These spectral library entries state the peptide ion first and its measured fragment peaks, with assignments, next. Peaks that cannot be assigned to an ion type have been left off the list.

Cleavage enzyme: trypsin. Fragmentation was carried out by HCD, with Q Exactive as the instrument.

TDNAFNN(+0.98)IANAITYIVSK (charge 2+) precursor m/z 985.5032
1569.836: 27 "y14 13C",
1568.828: 22 "y14",
1421.767: 61 "y13",
1307.721: 36 "y12",
1192.692: 24 "y11",
1079.610: 100 "y10",
1008.571: 36 "y9",
894.528: 25 "y8",
891.386: 14 "b8",
823.492: 28 "y7",
778.302: 15 "b7",
761.273: 17 "b7-NH3",
710.408: 63 "y6",
609.360: 41 "y5",
549.231: 26 "b5",
521.235: 15 "a5",
446.297: 45 "y4",
402.161: 93 "b4",
384.151: 22 "b4-H2O",
378.202: 21 "int(ITY)",
377.144: 14 "int(FNN(+0.98))",
374.167: 27 "a4",
343.161: 18 "int(NN(+0.98)I)",
333.213: 88 "y3",
333.156: 18 "int(NAF)",
331.125: 86 "b3",
313.114: 21 "b3-H2O",
301.115: 16 "int(DNA)",
299.171: 15 "int(IAN)",
265.118: 26 "int(TY)",
257.125: 14 "int(ANA)",
234.145: 72 "y2",
230.077: 33 "int(DN)",
229.118: 16 "int(N(+0.98)I)",
217.082: 49 "b2",
215.139: 13 "int(IT)",
201.123: 16 "int(N(+0.98)I-CO)",
197.128: 15 "int(IT-H2O)",
186.087: 32 "int(NA)",
158.092: 16 "int(NA-CO)",
147.113: 32 "y1",
136.076: 51 "imm(Y)"
Estimated probability: 95%

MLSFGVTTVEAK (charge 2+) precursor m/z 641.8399
1151.629: 2 "y11",
1038.544: 25 "y10",
1020.531: 2 "y10-H2O",
951.511: 9 "y9",
804.444: 20 "y8",
747.423: 5 "y7",
648.355: 14 "y6",
547.307: 6 "y5",
446.260: 6 "y4",
431.211: 2 "int(TTVE)",
405.212: 1 "int(LSFG)",
391.197: 3 "int(SFGV)",
347.192: 7 "y3",
332.163: 11 "b3",
329.181: 7 "y3-H2O",
314.152: 10 "b3-H2O",
304.166: 1 "a3",
292.128: 6 "int(SFG)",
274.118: 2 "int(SFG-H2O)",
258.145: 1 "int(GVT)",
245.131: 24 "b2",
240.134: 2 "int(GVT-H2O)",
235.107: 5 "int(SF)",
218.150: 9 "y2",
217.136: 100 "a2",
207.112: 17 "int(SF-CO)",
205.097: 2 "int(FG)",
201.123: 7 "y2-NH3",
200.139: 1 "y2-H2O",
147.112: 5 "y1",
130.086: 3 "y1-NH3",
129.102: 7 "y1-H2O",
120.081: 11 "imm(F)",
104.053: 29 "imm(M)",
102.055: 2 "imm(E)"
Estimated probability: 99%

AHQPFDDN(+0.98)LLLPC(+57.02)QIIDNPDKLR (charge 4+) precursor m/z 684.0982
1468.757: 6 "y12",
1371.705: 7 "y11",
1265.617: 5 "b11",
1211.675: 17 "y10",
1194.652: 8 "y10-NH3",
1152.533: 30 "b10",
1083.616: 24 "y9",
1039.449: 51 "b9",
1011.453: 5 "a9",
970.532: 41 "y8",
926.364: 38 "b8",
857.448: 32 "y7",
848.468: 6 "y14(2+) 13C",
847.967: 5 "y14(2+)",
840.423: 7 "y7-NH3",
811.336: 5 "b7",
791.924: 24 "y13(2+) 13C",
791.425: 21 "y13(2+)",
742.421: 34 "y6",
735.382: 100 "y12(2+) 13C",
734.882: 96 "y12(2+)",
727.341: 8 "int(PC(+57.02)QIID)",
726.369: 7 "y12-NH3(2+)",
725.396: 5 "y6-NH3",
696.310: 6 "b6",
686.356: 15 "y11(2+)",
628.378: 27 "y5",
612.317: 9 "int(PC(+57.02)QII)",
597.830: 5 "y10-NH3(2+)",
590.208: 8 "int(PFDDN(+0.98))",
581.284: 5 "b5",
520.230: 7 "b9(2+)",
499.234: 28 "int(LPC(+57.02)Q)",
490.258: 18 "y12(3+)",
463.686: 6 "b8(2+)",
416.298: 22 "y3",
402.180: 5 "int(C(+57.02)QI)",
386.149: 41 "int(PC(+57.02)Q)",
346.088: 5 "int(DDN(+0.98))",
337.162: 40 "b3",
314.693: 7 "y5(2+)",
289.096: 13 "int(C(+57.02)Q)",
288.203: 7 "y2",
258.091: 36 "int(PC(+57.02))",
242.150: 6 "int(QI)",
231.061: 7 "int(DD)",
230.096: 17 "int(PC(+57.02)-CO)",
229.118: 9 "int(N(+0.98)L)",
227.175: 7 "int(LL)",
209.103: 24 "b2",
201.123: 12 "int(N(+0.98)L-CO)",
199.181: 10 "int(LL-CO)"
Estimated probability: 99%